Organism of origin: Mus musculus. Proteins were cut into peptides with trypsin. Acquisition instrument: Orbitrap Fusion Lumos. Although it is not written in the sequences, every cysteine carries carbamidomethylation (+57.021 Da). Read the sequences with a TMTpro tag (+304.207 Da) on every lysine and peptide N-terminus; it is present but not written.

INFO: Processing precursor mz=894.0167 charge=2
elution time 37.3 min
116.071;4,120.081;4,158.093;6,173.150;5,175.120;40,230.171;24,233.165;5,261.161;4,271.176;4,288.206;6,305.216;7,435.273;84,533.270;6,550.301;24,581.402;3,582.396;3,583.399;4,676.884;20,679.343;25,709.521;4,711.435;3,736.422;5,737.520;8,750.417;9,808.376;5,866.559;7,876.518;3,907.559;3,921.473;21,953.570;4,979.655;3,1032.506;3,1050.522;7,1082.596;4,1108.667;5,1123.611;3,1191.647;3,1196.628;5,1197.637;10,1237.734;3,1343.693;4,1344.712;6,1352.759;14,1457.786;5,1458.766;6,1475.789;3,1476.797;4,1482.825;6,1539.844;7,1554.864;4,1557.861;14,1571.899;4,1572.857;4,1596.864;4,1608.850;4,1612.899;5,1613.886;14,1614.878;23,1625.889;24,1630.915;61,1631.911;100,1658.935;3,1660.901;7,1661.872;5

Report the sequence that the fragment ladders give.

The 2+ precursor at m/z 894.0167 corresponds to a neutral mass of 1786.019 Da.

From a start of water plus a proton (19.018), the y ions read from the C-terminal end:
y1 175.120: +156.102 = R
y2 288.206: +113.086 = L/I
y3 435.273: +147.067 = F
y4 550.301: +115.028 = D
y5 679.343: +129.042 = E
y7 921.473: +242.130 = a mass that would fit E + L/I
y8 1050.522: +129.049 = E
Intact peptide (MH+) less the final y ion: 736.50 = K(+304.21) with the terminal +304.21

The b ions, taken from the N-terminus, build up from a proton (1.007):
b1 737.520: +736.513 = K(+304.21) with the terminal +304.21
b2 866.559: +129.039 = E
b3 979.655: +113.096 = L/I
b5 1237.734: +258.079 = tentatively E + E
b6 1352.759: +115.025 = D
From the final b ion to the whole peptide (MH+ minus water): 416.26 = an unassigned stretch

Given the precursor mass, the b ion at 979.655 and the y ion at 679.343 break bonds that are 129.04 apart: E

With a calculated mass of 1786.012 Da, KELEEDFIR is the matched peptide. The steps do not tell L from I, so the letters chosen there are not shown by the ladders.

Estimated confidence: 99%
Peaks accounted for: immonium F 120.081, y1-17 158.093, y1 175.120, FI-28 internal 233.165, FI internal 261.161, y2-17 271.176, y2 288.206, whole tag 305.216, y3 435.273, y4-17 533.270, y4 550.301, b6^2 676.884, y5 679.343, a1 709.521, b1 737.520, b7^2 750.417, b2 866.559, y7 921.473, b3 979.655, y8-18 1032.506, y8 1050.522, b5 1237.734, b6 1352.759